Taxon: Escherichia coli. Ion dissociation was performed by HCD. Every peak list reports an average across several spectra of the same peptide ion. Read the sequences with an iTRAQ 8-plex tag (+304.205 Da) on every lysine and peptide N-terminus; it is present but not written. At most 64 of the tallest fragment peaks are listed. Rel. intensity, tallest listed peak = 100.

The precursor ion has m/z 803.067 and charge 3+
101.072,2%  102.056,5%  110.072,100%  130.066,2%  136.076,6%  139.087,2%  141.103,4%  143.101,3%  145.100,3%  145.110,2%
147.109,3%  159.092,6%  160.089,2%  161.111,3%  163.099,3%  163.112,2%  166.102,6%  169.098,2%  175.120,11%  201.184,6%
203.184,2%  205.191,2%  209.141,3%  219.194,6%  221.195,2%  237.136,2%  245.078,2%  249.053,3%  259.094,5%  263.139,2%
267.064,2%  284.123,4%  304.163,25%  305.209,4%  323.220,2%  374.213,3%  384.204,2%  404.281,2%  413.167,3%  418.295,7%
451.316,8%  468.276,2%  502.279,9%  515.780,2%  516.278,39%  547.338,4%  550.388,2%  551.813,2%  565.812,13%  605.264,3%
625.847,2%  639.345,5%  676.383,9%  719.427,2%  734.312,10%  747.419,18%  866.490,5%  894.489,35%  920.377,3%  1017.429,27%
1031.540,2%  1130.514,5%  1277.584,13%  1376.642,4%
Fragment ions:
175.120 → y1 +R
304.163 → y2 +E
605.264 → y4 +WD
734.312 → y5 +E
920.377 → y7 +AD
1017.429 → y8 +P
1130.514 → y9 +I
1277.584 → y10 +F
1376.642 → y11 +V
418.295 → b1 +L
547.338 → b2 +E
676.383 → b3 +E
747.419 → b4 +A
894.489 → b5 +F
1031.540 → b6 +H
516.278 → b6²⁺
565.812 → b7²⁺ +V
639.345 → b8²⁺ +F
719.427 → a4
866.490 → a5
141.103 → internal PA-CO
169.098 → internal PA
209.141 → internal HV-CO
237.136 → internal HV
245.078 → internal DE
259.094 → internal EE
284.123 → internal PAD
384.204 → internal FHV
413.167 → internal PADE
102.056 → Imm-E
110.072 → Imm-H
159.092 → Imm-W
305.209 → tag ion
Potential peptides:
1. LEEAFHVFIPADEWDER, 99%
Molecular formula: C104[13C]7H159N26[15N]O33
Monoisotopic mass: 2406.1799 Da
Matched intensity: 79%
Cleavages seen: 14 of 16
Taxon: Escherichia coli
Residues whose order the peaks leave open: A11-D12, W14-D15